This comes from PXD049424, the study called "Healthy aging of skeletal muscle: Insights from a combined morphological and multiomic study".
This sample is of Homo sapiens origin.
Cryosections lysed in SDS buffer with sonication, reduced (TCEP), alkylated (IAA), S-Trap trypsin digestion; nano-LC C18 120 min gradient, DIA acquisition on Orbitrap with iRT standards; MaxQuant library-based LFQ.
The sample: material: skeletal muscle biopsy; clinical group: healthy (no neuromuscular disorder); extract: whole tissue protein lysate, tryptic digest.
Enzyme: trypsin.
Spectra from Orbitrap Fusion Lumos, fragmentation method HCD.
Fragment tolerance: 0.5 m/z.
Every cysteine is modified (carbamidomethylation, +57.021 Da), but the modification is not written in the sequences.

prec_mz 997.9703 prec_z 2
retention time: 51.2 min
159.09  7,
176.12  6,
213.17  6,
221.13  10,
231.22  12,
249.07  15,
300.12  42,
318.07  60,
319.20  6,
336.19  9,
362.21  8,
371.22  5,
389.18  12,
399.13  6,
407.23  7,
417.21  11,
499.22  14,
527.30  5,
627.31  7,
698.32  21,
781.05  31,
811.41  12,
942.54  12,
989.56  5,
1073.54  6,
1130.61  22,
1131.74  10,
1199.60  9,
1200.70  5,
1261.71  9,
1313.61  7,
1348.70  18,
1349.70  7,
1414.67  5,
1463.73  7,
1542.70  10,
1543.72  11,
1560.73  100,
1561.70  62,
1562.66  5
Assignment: FTSVPDSM(+15.99)GM(+15.99)VLAQHNTK (99%)
Modified residues: oxidation on M8 and oxidation on M10
Elemental formula: C84H135N23O29S2
Precursor error: +1.2 ppm
Share of listed intensity explained: 71%
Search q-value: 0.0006
Protein's organism: Homo sapiens
Precursor neutral mass: 1993.926 Da
Annotation:
1560.73	y14
1561.70	y14 13C
318.07	b3-H2O
781.05	y14^2
698.32	y6
1348.70	y12
249.07	b2
499.22	y4
811.41	y7
231.22	y2-NH3 or b2-H2O
1543.72	y14-NH3
417.21	b4-H2O
221.13	a2
1542.70	y14-H2O
1261.71	y11
336.19	b3
362.21	y3
627.31	y5
1349.70	y12 13C
407.23	a4
1463.73	y13